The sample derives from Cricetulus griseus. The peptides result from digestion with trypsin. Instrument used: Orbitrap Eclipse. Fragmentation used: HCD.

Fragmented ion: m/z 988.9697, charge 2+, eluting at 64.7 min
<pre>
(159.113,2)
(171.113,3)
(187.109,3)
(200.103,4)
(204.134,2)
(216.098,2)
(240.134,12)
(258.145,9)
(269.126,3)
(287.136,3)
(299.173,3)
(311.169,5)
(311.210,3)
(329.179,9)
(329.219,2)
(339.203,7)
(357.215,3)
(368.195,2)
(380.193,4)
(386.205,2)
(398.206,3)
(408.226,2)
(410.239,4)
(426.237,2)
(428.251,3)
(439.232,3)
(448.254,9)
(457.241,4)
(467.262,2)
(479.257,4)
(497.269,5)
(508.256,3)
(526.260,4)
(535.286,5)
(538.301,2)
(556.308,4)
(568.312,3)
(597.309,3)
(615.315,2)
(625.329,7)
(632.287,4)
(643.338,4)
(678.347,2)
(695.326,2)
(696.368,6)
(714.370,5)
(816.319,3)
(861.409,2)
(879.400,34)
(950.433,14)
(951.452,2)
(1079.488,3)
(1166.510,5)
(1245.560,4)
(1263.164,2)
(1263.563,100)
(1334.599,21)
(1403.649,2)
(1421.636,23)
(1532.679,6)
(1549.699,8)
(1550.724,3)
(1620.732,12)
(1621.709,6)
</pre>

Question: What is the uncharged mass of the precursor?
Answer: 1975.925 Da, where the mass equals 2 times (m/z − 1.00728).

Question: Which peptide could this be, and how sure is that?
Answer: VASVAQSAPSEAPSC(+57.02)SPFGK (99%)

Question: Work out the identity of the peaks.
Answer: y12 1263.563 | y8 879.400 | y14 1421.636 | y13 1334.599 | y9 950.433 | y16 1620.732 | b3-H2O 240.134 | internal ASVA 329.179 | b3 258.145 | y4 448.254 | y15 1549.699 | b4-H2O 339.203 | b7-H2O 625.329 | y15-NH3 1532.679 | b8-H2O 696.368 | y5 535.286 | b8 714.370 | y11 1166.510 | y12-H2O 1245.560 | b5-H2O 410.239 | y12²⁺ 632.287 | b7 643.338 | b6 556.308 | internal AQ 200.103 | b5 428.251 | b2 171.113 | y10 1079.488 | b4 357.215 | internal AQS-H2O 269.126 | internal AQS 287.136 | y2-NH3 187.109 | internal VAQ 299.173 | b6-H2O 538.301 | y6 695.326 | y2 204.134 | y14-H2O 1403.649 | internal QS 216.098 | a4 329.219 | internal SVAQ 386.205

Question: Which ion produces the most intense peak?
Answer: m/z 1263.563: y12, the last 12 residues (PSEAPSCSPFGK), charge 1+.

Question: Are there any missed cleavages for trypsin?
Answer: Zero.